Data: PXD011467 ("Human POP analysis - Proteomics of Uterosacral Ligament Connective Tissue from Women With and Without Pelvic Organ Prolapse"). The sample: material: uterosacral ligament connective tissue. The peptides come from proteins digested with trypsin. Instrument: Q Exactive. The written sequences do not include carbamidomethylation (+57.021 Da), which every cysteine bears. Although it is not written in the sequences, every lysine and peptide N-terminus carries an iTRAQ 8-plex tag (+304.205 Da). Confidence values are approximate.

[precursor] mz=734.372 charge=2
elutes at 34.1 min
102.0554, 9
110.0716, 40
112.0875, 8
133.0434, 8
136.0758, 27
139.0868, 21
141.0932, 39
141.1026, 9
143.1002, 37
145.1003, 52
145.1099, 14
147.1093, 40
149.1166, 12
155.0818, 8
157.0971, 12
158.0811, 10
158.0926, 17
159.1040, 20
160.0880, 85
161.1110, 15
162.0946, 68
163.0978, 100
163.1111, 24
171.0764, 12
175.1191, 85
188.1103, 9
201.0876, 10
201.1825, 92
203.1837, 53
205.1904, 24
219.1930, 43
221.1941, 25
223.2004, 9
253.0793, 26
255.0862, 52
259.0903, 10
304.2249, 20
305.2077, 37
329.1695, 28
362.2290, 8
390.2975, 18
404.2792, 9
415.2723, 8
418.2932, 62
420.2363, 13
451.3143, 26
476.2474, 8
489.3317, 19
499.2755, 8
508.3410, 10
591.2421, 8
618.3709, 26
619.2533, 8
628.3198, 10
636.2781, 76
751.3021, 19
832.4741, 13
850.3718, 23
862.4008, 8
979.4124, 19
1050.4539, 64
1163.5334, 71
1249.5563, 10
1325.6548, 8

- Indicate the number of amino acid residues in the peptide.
  10 residues long.

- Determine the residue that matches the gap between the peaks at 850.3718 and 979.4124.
  The residue mass of glutamate (E) is 129.0426, which matches the gap of 129.0406.

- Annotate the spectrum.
  175.1191	y1 +R
476.2474	y4 +TAE
636.2781	y5 +C
751.3021	y6 +D
850.3718	y7 +V
979.4124	y8 +E
1050.4539	y9 +A
418.2932	b1 +I
489.3317	b2 +A
618.3709	b3 +E
832.4741	b5 +VD
158.0926	y1-17
619.2533	y5-17
390.2975	a1
102.0554	immonium E
112.0875	immonium R-17
133.0434	immonium C(cam)

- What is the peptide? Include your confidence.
  IAEVDCTAER (prob. 99%)

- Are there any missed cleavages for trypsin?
  Zero.

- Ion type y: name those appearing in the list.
  y1, y4, y5, y6, y7, y8 and y9.

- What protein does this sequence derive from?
  Thioredoxin domain-containing protein 5 (TXNDC5, Q8NBS9), residues 376 to 385.